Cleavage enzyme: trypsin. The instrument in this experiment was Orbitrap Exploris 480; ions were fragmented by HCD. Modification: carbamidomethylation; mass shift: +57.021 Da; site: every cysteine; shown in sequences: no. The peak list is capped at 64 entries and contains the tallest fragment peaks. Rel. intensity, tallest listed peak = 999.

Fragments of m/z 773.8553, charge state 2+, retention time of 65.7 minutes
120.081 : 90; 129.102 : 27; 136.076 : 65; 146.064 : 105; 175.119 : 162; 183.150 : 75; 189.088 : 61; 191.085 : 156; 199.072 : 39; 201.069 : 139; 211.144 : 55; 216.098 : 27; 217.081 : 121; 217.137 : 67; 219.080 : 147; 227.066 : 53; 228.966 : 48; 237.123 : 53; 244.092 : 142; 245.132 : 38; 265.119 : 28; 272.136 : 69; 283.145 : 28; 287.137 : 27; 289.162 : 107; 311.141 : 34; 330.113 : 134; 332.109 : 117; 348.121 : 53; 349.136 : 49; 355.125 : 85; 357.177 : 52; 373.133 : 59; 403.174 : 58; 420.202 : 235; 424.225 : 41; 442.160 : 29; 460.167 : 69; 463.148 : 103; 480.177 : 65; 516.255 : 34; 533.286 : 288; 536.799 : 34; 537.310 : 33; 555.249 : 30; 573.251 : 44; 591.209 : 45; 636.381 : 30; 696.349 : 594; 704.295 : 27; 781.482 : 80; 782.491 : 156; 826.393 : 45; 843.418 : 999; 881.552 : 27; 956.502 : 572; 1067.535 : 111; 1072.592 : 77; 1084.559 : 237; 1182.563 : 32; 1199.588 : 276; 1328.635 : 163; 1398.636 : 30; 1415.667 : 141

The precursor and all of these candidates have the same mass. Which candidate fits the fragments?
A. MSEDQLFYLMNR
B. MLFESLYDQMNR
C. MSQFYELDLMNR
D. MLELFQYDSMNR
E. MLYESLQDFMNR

Answer: A, MSEDQLFYLMNR. Ion types: b and y; matched: 16 for A, 5 for B, 7 for C, 5 for D and 5 for E.

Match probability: 99%
Ion assignments:
  175.119 y1
  289.162 y2
  420.202 y3
  533.286 y4
  696.349 y5
  843.418 y6
  956.502 y7
  1084.559 y8
  1199.588 y9
  1328.635 y10
  1415.667 y11
  219.080 b2
  348.121 b3
  463.148 b4
  591.209 b5
  704.295 b6
  272.136 y2-17
  403.174 y3-17
  516.255 y4-17
  826.393 y6-17
  1067.535 y8-17
  1182.563 y9-17
  1398.636 y11-17
  201.069 b2-18
  330.113 b3-18
  191.085 a2
  189.088 int. SE-28
  199.072 int. SE-18
  216.098 int. DQ-28
  217.081 int. SE
  217.137 int. LM-28
  244.092 int. DQ
  245.132 int. LM
  283.145 int. FY-28
  311.141 int. FY
  332.109 int. SED
  355.125 int. EDQ-18
  357.177 int. DQL
  373.133 int. EDQ
  424.225 int. LFY
  460.167 int. SEDQ
  537.310 int. LFYL
  120.081 Imm-F
  136.076 Imm-Y